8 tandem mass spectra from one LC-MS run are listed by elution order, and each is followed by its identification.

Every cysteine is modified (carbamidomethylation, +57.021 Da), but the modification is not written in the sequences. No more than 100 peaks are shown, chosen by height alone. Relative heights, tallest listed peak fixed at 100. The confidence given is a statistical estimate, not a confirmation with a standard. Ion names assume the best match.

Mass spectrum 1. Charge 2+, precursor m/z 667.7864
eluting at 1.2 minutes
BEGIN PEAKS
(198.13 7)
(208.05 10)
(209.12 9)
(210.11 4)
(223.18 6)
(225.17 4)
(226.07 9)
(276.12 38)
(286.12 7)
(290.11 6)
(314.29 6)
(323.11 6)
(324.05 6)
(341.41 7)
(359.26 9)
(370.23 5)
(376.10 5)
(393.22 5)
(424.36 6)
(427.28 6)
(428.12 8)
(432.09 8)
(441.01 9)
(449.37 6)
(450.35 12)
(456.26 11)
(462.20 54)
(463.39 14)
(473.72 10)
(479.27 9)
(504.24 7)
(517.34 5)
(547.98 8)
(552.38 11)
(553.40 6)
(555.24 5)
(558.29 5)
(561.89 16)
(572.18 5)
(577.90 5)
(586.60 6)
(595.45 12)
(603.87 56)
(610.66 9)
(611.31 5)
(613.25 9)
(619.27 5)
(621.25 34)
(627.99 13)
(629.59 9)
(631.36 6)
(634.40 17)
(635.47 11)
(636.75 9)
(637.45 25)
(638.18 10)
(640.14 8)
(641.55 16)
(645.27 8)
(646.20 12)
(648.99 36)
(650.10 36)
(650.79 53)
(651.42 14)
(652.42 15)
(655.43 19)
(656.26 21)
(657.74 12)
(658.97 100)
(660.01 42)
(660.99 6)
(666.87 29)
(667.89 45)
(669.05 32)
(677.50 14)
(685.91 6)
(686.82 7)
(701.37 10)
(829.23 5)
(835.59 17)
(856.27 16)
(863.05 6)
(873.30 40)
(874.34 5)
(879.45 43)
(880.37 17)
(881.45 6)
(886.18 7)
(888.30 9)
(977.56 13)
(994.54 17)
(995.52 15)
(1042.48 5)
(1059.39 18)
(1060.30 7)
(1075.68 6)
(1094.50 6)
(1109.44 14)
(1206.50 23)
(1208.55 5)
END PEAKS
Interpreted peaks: a2 198.13 | b2 226.07 | y2 276.12 | b3-H2O 323.11 | b4 456.26 | y4 462.20 | y4 isotope 463.39 | y10++ 555.24 | y11++ 603.87 | y6 634.40 | precursor-H2O++ 658.97 | b6 701.37 | b8-NH3 856.27 | b8 873.30 | b8 isotope 874.34 | y8 879.45 | y8 isotope 880.37 | y9 994.54 | b10-NH3 1042.48 | b10 1059.39 | b10 isotope 1060.30 | y10 1109.44 | y11 1206.50
ID: KPDDNMGN[+0.9840]GETR 99%
Organism: Trypanosoma brucei
Residues whose order the peaks leave open: N5-M6, G7-N8, G9-E10, T11-R12

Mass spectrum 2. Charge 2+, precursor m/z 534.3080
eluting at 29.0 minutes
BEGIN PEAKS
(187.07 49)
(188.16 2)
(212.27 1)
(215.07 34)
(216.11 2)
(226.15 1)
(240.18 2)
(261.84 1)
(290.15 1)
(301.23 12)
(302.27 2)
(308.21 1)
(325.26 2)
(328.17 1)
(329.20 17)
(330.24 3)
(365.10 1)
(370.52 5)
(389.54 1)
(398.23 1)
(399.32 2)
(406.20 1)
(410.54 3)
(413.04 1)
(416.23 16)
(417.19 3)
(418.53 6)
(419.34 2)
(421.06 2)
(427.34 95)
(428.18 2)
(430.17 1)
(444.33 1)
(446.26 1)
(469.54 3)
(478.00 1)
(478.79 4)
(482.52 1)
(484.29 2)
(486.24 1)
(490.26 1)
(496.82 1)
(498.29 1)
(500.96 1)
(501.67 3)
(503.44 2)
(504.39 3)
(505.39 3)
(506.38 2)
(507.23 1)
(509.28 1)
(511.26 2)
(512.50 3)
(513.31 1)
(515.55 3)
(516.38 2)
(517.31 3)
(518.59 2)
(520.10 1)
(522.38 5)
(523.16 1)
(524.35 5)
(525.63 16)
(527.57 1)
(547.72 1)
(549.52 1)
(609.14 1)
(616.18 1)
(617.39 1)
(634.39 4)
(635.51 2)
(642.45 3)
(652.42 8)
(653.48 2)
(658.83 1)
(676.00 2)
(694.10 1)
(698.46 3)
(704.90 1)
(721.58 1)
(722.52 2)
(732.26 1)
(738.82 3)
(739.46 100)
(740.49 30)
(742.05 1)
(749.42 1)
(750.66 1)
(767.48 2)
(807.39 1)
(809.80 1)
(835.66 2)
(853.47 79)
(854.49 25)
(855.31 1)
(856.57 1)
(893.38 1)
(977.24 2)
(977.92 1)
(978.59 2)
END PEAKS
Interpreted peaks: a2 187.07 | b2 215.07 | y3 or a3 301.23 | b3 329.20 | y4 416.23 | y4 isotope 417.19 | y8++ 427.34 | b5-NH3 522.38 | precursor-H2O++ 525.63 | b6-H2O 634.39 | y6 642.45 | b6 652.42 | b6 isotope 653.48 | y7 739.46 | y7 isotope 740.49 | y8 853.47 | y8 isotope 854.49
ID: TLNPLLN[+0.9840]GPK 99%
Organism: Trypanosoma brucei
Residues whose order the peaks leave open: T1-L2, N7-K10

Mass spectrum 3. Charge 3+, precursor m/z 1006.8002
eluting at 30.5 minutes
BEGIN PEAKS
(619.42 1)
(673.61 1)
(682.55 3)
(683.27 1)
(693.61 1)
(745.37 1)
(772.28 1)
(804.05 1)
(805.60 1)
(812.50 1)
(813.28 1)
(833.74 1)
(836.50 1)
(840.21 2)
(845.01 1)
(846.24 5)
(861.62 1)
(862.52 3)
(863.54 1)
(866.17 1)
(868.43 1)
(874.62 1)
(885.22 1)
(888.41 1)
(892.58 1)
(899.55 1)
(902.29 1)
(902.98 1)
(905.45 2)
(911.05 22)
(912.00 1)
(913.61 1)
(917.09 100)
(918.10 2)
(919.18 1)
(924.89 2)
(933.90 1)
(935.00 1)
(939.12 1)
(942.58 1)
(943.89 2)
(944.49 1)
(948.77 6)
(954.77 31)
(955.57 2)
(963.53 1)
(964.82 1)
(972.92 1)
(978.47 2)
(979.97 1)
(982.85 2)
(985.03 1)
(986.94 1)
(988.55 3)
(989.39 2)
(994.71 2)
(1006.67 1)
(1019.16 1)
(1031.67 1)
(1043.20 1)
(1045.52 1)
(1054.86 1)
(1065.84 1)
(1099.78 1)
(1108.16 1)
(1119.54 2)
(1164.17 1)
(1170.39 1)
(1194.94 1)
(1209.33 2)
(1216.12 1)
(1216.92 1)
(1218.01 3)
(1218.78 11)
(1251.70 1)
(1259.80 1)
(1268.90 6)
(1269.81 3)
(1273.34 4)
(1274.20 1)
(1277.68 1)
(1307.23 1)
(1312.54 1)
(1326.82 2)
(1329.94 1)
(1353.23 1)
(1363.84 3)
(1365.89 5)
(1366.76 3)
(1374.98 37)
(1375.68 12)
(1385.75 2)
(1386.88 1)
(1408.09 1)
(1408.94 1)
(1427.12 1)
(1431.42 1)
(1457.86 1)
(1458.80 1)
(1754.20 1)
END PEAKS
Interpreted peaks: y13++ 682.55 | y8 862.52 | y8 isotope 863.54 | y17++ 911.05 | y26+++ 917.09 | y27+++ 954.77 | y23++ 1218.01 | y13 1363.84 | y26++ 1374.98
ID: GVLPDTPTETADVDKDPTTSDGSVHYDGK isolated at M+1 90%
Organism: Trypanosoma brucei
Residues whose order the peaks leave open: G1-V2, P4-T6, P7-D12, V13-D16, P17-D21, G22-K29

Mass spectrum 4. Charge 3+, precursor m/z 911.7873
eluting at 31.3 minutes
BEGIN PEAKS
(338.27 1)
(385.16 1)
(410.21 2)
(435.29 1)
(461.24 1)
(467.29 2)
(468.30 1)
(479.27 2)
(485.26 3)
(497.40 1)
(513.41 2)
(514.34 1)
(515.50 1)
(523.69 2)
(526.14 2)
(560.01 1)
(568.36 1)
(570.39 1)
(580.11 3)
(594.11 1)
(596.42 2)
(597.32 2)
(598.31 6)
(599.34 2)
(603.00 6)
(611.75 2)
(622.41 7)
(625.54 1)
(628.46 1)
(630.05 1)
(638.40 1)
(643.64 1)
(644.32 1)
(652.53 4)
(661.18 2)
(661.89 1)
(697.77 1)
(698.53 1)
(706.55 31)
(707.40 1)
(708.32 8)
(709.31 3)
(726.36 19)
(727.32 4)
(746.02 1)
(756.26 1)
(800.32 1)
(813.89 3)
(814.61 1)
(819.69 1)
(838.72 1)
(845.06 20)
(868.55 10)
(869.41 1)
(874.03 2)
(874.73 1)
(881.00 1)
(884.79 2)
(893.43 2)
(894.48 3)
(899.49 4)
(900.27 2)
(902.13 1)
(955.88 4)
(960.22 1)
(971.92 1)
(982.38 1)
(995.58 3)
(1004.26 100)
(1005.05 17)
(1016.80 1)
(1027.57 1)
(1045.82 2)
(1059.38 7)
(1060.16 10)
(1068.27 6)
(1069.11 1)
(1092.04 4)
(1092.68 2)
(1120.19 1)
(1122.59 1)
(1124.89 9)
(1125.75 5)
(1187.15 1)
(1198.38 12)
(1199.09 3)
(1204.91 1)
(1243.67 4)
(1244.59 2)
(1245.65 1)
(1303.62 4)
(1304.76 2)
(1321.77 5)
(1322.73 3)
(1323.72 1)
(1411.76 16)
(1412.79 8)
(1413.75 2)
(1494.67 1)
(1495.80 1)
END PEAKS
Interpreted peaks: b4-H2O 467.29 | b4-H2O isotope 468.30 | b4 485.26 | y4 513.41 | y4 isotope 514.34 | b5 598.31 | b5 isotope 599.34 | y11++ 622.41 | b12-H2O++ 652.53 | y13++ 706.55 | b6-H2O 708.32 | b6 726.36 | b6 isotope 727.32 | y8-NH3 or y24+++ 868.55 | y19++ 1004.26 | y20++ 1068.27 | y21++ 1124.89 | y22++ 1198.38 | y11 1243.67 | y11 isotope 1244.59 | b12-H2O 1303.62 | b12-H2O isotope 1304.76 | b12 1321.77 | b12 isotope 1322.73 | y13 1411.76 | y13 isotope 1412.79
ID: EAHFLQPPTNSVPAPTCAGEDKPLR isolated at M+1 98%
Organism: Trypanosoma brucei
Residues whose order the peaks leave open: E1-H3, P7-V12, P13-A14, P15-D21, K22-R25

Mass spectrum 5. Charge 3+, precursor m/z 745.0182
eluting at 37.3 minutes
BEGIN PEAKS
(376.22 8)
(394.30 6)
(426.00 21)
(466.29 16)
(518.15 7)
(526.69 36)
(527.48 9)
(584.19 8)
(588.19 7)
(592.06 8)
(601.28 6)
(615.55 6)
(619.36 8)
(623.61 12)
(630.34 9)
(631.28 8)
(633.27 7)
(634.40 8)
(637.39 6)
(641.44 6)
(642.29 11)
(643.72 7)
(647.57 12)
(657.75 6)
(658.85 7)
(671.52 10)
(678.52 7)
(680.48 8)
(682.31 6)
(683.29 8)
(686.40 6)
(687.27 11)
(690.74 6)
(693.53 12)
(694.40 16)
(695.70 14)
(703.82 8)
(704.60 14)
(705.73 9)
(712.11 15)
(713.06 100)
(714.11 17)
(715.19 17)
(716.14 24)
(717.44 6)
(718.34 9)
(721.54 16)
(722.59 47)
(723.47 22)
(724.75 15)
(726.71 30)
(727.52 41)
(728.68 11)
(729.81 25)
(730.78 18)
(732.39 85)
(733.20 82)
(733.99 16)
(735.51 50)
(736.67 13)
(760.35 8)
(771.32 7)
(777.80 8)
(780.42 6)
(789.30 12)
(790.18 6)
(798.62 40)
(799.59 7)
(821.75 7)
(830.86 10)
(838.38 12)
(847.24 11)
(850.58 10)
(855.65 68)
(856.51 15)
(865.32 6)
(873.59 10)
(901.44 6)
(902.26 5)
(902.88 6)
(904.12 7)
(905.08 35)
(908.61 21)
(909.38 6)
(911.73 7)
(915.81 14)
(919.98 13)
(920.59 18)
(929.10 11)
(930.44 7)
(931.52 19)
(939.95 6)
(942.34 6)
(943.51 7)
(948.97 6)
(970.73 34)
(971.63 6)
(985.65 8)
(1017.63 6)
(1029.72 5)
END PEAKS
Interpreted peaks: b3 394.30 | y4 466.29 | y9++ 526.69 | b5 637.39 | y12++ 693.53 | y6 694.40 | b6-H2O 732.39 | y14++ 798.62 | b7 847.24 | y7 850.58 | y15++ 855.65 | y16++ 919.98 | y17++ 970.73
ID: EYTENLPAFDSDRPMPPPR isolated at M+1 99%
Organism: Trypanosoma brucei
Residues whose order the peaks leave open: E1-Y2, L6-P7, A8-D10, S11-D12, P14-M15, P16-R19

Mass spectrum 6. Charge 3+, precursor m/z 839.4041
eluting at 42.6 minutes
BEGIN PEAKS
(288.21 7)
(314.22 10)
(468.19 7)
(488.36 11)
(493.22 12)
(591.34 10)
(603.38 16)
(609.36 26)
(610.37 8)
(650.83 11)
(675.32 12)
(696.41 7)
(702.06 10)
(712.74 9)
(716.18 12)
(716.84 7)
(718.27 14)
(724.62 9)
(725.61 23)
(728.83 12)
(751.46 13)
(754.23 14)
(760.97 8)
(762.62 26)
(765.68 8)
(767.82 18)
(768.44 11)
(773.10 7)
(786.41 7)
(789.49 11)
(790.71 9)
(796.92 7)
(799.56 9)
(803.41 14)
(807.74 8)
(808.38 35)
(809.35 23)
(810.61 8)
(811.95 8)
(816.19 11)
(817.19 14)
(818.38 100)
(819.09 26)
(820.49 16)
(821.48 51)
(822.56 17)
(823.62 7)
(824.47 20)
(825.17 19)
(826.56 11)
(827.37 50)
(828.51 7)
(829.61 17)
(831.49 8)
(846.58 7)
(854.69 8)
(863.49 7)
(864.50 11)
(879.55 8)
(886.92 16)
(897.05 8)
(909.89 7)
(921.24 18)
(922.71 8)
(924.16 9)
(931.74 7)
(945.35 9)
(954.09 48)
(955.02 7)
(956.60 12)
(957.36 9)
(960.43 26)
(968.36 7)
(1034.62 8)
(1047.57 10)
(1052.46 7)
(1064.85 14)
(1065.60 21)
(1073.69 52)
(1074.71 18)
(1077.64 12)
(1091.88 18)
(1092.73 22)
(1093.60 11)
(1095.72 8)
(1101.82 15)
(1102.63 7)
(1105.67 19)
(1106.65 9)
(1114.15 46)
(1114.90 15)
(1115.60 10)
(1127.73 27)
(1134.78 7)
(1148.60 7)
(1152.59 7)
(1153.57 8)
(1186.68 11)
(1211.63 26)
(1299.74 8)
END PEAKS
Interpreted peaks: b3 314.22 | b6-H2O 591.34 | b13++ 603.38 | b6 609.36 | b6 isotope 610.37 | y15++ 712.74 | b7 724.62 | y6 751.46 | y16++ 762.62 | b8-H2O 803.41 | y7 808.38 | y7 isotope 809.35 | b8 821.48 | b8 isotope 822.56 | b19++ 854.69 | y8 921.24 | b21-H2O++ 931.74 | y20++ 954.09 | y10 1065.60 | b11-H2O 1073.69 | b11-H2O isotope 1074.71 | y23++ 1101.82 | b24++ 1127.73 | b12 1148.60 | y11 1152.59
ID: LVTPVVDPNGVGGTGSGSLGDENMDK isolated at M+1 98%
Organism: Trypanosoma brucei
Residues whose order the peaks leave open: L1-T3, P4-V6, N9-G10, T14-G15, G17-S18, D21-M24, D25-K26

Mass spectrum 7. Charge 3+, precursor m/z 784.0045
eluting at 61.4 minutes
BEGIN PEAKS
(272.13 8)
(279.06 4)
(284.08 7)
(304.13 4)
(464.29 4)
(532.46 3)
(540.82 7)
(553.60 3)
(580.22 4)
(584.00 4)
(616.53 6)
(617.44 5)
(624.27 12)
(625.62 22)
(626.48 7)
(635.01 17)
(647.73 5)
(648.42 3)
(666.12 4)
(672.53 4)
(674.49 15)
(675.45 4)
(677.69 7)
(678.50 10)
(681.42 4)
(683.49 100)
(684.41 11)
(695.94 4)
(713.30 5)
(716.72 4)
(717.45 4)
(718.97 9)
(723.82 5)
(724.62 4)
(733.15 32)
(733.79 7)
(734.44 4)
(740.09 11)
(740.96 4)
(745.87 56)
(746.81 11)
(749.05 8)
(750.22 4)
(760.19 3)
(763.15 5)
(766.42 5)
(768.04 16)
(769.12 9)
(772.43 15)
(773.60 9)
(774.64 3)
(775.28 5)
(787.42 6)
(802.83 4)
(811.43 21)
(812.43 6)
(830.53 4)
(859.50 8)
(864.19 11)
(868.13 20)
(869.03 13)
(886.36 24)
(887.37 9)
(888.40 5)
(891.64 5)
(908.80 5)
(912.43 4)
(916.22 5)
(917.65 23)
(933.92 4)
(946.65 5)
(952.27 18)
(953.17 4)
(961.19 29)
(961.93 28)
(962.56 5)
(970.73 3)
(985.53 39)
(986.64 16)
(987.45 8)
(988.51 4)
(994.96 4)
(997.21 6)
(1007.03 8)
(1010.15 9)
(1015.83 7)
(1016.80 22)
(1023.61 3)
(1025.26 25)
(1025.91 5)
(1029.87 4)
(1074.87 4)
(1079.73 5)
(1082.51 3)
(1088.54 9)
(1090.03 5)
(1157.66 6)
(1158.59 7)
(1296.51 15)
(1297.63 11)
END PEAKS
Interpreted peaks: y2 304.13 | y3 464.29 | y4 624.27 | b13-H2O++ 674.49 | b13++ 683.49 | b14++ 733.15 | y12++ 768.04 | y5 787.42 | y13++ 811.43 | b16++ 864.19 | y14++ 868.13 | y6 886.36 | y6 isotope 887.37 | y15++ 917.65 | y16++ 961.19 | y7 985.53 | y7 isotope 986.64 | y17++ 1025.26 | y8-H2O 1082.51 | b19++ 1088.54
ID: DSVQSVLSPELGDVVYCCER and a calcium ion in place of two protons (+37.947 Da), position not fixed by the fragments 90%
Organism: Trypanosoma brucei

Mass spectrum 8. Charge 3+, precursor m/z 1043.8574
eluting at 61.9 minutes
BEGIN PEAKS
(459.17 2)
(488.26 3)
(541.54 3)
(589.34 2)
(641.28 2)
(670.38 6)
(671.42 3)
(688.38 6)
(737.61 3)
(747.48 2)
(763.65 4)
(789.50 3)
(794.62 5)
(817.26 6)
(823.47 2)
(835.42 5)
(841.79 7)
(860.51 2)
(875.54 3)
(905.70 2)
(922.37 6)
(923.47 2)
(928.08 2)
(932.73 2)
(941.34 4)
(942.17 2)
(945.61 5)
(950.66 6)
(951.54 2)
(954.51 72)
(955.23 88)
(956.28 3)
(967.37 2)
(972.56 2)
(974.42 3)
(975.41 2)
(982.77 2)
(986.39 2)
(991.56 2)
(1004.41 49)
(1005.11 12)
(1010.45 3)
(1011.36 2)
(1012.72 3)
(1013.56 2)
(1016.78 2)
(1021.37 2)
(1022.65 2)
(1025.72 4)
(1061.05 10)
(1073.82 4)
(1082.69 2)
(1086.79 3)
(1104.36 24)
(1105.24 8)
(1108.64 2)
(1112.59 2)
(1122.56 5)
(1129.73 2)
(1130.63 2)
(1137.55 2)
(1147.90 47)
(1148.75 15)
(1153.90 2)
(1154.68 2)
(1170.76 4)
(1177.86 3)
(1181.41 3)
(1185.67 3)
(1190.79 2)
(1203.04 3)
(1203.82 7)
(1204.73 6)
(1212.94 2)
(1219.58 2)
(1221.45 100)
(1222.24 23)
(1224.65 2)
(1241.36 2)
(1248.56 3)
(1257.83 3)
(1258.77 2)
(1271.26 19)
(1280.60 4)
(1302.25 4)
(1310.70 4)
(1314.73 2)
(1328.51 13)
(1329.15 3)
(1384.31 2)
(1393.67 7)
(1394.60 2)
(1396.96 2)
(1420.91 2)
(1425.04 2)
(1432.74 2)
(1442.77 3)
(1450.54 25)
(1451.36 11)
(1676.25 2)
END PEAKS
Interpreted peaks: b5 589.34 | b6 688.38 | y7 737.61 | y15++ 763.65 | y8 794.62 | b7 835.42 | b8 922.37 | b8 isotope 923.47 | y19++ 954.51 | y20++ 1004.41 | y21++ 1061.05 | y10 1082.69 | b10 1122.56 | y23++ 1147.90 | y24++ or b11 1221.45 | y26++ 1328.51 | y28++ 1450.54
ID: TQDEDVFSSLVPEGVEGSVACKGPVGPIVR isolated at M+1 99%
Organism: Trypanosoma brucei
Residues whose order the peaks leave open: T1-Q2, D3-E4, P12-V15, E16-A20, C21-K22, P24-R30

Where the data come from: The sample was sourced from Trypanosoma brucei brucei TREU927. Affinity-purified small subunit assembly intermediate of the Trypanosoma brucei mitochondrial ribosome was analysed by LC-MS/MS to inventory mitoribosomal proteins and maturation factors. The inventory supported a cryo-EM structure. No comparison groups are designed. Digestion was done with trypsin. Instrument: LTQ Orbitrap Elite. Fragment m/z values are accurate only to about 0.5.